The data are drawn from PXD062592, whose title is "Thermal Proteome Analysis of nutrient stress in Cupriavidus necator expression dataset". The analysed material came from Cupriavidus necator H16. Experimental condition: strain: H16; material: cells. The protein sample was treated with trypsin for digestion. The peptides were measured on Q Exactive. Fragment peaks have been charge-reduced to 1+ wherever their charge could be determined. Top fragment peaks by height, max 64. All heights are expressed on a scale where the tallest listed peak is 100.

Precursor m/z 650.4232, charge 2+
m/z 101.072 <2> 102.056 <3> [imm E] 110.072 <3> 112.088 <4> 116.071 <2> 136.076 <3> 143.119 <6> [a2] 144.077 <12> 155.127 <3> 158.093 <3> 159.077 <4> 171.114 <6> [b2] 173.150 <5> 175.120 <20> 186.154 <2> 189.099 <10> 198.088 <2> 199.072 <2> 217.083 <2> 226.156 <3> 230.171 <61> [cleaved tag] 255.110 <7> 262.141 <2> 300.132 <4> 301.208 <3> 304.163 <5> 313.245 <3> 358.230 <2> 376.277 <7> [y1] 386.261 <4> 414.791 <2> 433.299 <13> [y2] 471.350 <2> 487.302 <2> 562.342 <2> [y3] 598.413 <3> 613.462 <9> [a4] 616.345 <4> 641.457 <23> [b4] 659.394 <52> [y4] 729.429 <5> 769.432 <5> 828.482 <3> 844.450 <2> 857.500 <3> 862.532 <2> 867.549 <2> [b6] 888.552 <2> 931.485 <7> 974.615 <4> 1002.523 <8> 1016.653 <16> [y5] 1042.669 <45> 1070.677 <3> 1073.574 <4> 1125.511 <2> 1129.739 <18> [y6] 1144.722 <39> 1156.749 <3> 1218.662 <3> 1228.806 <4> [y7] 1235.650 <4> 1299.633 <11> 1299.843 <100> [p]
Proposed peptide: AVLK(tmt)PEGK(tmt)
Assignment confidence: 0.99
Modifications: a TMT 6/10/11-plex tag on K4 and a TMT 6/10/11-plex tag on K8
Formula: C54[13C]8H108N12[15N]2O15
Error: -0.7 ppm
Share of listed intensity explained: 53%
Backbone bonds with an ion: 7 of 7
Order not fixed by the main ion series: none